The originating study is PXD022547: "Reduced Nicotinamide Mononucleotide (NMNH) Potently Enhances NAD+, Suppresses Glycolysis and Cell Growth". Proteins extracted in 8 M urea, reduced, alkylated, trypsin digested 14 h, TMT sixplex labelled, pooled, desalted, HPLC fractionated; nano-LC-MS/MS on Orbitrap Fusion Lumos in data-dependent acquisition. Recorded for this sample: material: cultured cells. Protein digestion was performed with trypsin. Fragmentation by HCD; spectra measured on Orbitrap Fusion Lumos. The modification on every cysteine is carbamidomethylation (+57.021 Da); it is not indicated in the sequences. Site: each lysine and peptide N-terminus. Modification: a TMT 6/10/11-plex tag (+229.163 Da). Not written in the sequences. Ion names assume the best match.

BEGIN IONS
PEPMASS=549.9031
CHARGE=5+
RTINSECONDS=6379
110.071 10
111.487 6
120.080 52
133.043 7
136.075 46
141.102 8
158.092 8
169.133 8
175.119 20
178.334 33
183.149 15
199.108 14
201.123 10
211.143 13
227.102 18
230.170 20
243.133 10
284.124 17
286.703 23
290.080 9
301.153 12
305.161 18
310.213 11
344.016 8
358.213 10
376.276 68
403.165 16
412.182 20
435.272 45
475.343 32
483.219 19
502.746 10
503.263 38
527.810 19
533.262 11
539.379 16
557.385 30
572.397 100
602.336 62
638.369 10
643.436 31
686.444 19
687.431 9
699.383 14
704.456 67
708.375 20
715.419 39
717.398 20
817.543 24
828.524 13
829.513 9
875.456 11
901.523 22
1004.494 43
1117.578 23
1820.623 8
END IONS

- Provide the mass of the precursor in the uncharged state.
  Take the m/z, subtract 1.00728, multiply what remains by 5, and you get 2744.479 Da.

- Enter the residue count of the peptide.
  A total of 21 residues.

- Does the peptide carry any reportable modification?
  No reportable modification.

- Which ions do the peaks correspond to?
  133.043: imm C(cam)
136.075: imm Y
199.108: int(PE-CO)
201.123: int(TV)
227.102: int(PE)
230.170: cleaved tag
243.133: int(EL)
284.124: int(PEG)
286.703: y3++
290.080: int(CE)
376.276: y1
403.165: int(LCE)
412.182: int(PEGQ)
475.343: y2
483.219: int(PEGQA)
503.263: b3
527.810: y8++
572.397: y3
602.336: b4
643.436: y4
715.419: b5
875.456: b6
1004.494: b7
1117.578: b8

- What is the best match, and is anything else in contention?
  DGTVLCELINALYPEGQAPVK (99%)